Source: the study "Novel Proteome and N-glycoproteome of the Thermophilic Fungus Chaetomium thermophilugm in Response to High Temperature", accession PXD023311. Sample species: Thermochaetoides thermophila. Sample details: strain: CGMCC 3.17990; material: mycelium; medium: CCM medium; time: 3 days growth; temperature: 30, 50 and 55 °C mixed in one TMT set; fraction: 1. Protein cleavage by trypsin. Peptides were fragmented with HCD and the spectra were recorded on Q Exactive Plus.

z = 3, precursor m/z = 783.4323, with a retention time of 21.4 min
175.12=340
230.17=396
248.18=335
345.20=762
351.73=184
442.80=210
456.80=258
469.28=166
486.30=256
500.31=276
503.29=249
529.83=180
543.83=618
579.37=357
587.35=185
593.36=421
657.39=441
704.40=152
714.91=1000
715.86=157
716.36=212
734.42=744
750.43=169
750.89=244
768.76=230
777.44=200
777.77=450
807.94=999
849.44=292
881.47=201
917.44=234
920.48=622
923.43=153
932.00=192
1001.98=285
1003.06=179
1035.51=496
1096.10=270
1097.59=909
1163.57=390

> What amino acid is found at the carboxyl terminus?
Arginine, R.

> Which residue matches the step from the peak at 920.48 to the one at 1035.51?
The residue matching the gap of 115.03 is aspartate (D), residue mass 115.03.

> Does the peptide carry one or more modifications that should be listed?
Yes, modified as follows: a TMT 6/10/11-plex tag on the N-terminus and a TMT 6/10/11-plex tag on K2.

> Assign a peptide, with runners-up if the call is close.
[TMT6plex]-DK[TMT6plex]PISSVQDADFTPTLR [confident, 99%]

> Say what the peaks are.
* 714.91 = b9++
* 807.94 = b11++
* 345.20 = b1
* 734.42 = y6
* 920.48 = y8
* 543.83 = b6++
* 1035.51 = y9
* 657.39 = b8++
* 593.36 = b7++
* 230.17 = intact tag
* 1163.57 = y10
* 175.12 = y1
* 849.44 = y7
* 500.31 = b5++
* 456.80 = b4++
* 486.30 = y4
* 881.47 = b12++
* 932.00 = b13++
* 587.35 = y5
* 351.73 = b2++
* 750.43 = b10++
* 469.28 = y4-NH3

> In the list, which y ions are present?
y1, y4, y5, y6, y7, y8, y9 and y10.

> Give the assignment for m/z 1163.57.
m/z 1163.57 is identified as y10, representing the last 10 residues (QDADFTPTLR), charge 1+.